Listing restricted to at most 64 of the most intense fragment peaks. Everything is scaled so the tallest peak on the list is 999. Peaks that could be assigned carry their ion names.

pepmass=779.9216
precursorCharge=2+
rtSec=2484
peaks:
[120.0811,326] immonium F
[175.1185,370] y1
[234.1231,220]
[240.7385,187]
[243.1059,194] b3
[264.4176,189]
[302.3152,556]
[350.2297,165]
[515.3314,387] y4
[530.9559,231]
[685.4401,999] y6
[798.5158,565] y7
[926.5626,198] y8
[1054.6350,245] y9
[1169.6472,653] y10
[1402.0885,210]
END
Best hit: GANFDQQLGINIIR, probability 0.99
Modifications: none
Mass error: +1.5 ppm
Explained intensity: 69%
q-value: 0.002
Stretches of unproven order: G1-N3, G9-I10, N11-I13

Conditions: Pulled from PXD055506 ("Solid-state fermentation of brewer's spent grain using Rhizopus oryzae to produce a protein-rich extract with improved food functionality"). The study covers Hordeum vulgare and Rhizopus arrhizus. Recorded for this sample: treatment: solid-state fermentation with Rhizopus oryzae; material: brewer's spent grain. Digested with trypsin. Setup: Q Exactive HF, HCD.